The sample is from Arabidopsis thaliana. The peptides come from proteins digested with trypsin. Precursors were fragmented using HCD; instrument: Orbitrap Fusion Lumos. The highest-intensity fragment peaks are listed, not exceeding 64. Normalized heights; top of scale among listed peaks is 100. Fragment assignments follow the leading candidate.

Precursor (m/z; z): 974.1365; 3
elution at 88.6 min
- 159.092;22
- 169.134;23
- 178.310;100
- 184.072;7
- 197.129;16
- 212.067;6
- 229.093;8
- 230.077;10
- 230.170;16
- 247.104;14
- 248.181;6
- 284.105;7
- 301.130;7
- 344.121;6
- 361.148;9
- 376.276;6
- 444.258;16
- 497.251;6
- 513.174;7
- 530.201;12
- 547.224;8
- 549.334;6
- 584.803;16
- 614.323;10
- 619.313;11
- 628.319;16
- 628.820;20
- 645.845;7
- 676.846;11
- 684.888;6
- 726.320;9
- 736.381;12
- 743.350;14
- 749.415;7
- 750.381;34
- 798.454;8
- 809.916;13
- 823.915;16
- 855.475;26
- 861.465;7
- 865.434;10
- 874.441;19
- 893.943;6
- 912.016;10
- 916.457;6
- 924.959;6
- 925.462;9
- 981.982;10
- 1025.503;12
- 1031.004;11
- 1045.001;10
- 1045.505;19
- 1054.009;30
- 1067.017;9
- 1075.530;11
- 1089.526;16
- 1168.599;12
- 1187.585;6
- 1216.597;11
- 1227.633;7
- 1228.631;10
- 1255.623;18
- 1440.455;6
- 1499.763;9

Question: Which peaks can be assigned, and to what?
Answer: b11^2 (750.381), b17^2 (1054.009), internal PV-28 (169.134), Imm-W (159.092), b9^2 iso1 (628.820), b17-17^2 (1045.505), b13^2 (874.441), b9 (1255.623), b9^2 (628.319), b18^2 (1089.526), b12^2 (823.915), internal PV (197.129), cleaved tag (230.170), b8^2 (584.803), y2 (247.104), y6 (743.350), y4-17 (530.201), b16^2 (1025.503), b8 (1168.599), b10^2 (676.846), b9-18^2 (619.313), b17-18^2 (1045.001), a9 iso1 (1228.631), y2-17 (230.077), b15^2 (981.982), b13-18^2 (865.434), b14^2 iso1 (925.462), y6-17 (726.320), y3 (361.148), b11 (1499.763), y2-18 (229.093), y4 (547.224), a9 (1227.633), internal WN (301.130), y3-17 (344.121), b2 (549.334), b14-17^2 (916.457), b20^2 (1187.585), internal PVWN (497.251), b14^2 (924.959)

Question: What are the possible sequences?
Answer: (tmt)-YRPASSYNSPFFTTNSGAPVWNNN (0.99)

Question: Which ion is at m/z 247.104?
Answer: m/z 247.104 is due to y2, that is, the last 2 residues (NN), charge 1+.

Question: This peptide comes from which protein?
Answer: Catalase-2 (CAT2, P25819), residues 6 to 29 (other genes whose proteins hold it: 3).

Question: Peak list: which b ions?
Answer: b2, b8, b9, b10, b11, b12, b13, b14, b15, b16, b17, b18 and b20.